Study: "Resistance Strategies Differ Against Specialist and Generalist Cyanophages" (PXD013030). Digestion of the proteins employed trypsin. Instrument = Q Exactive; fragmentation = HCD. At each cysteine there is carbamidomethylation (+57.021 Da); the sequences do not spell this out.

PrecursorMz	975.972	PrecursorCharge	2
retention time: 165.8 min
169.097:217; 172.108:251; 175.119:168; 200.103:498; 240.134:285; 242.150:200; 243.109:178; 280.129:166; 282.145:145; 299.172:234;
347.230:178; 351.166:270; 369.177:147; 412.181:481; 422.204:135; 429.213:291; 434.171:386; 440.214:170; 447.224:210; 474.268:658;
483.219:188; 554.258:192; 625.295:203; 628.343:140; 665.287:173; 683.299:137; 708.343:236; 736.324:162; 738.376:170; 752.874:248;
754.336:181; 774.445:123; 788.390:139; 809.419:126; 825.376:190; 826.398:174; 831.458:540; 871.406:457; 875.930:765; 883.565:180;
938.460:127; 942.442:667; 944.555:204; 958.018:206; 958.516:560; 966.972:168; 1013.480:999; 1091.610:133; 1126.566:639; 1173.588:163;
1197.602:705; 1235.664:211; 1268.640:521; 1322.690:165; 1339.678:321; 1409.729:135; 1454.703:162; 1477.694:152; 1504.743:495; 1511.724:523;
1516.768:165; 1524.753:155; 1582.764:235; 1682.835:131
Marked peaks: [(175.119, "y1+ +R"), (708.343, "y6+"), (871.406, "y7+ +Y"), (942.442, "y8+ +A"), (1013.480, "y9+ +A"), (1126.566, "y10+ +L"), (1197.602, "y11+ +A"), (1268.640, "y12+ +A"), (1339.678, "y13+ +A"), (1454.703, "y14+ +D"), (1511.724, "y15+ +G"), (1582.764, "y16+ +A"), (875.930, "y18++ +PA"), (369.177, "b4+"), (440.214, "b5+ +A"), (683.299, "b8+ +GDA"), (754.336, "b9+ +A"), (825.376, "b10+ +A"), (938.460, "b11+ +L"), (280.129, "b3-H2O+"), (351.166, "b4-H2O+"), (422.204, "b5-H2O+"), (665.287, "b8-H2O+"), (736.324, "b9-H2O+"), (966.972, "p-H2O++"), (169.097, "internal AP"), (200.103, "internal AAG"), (240.134, "internal APA"), (412.181, "internal PAAGD"), (483.219, "internal PAAGDA")]
Top candidate: EAPAAGDAAALAAYNNTFGR, probability 99%
Mods: none | Intensity explained: 56% | Bond coverage: 13 of 19 | Cleavage: one end was not made by the enzyme | Residues whose order the peaks leave open: E1-A2, P3-A4, N15-G19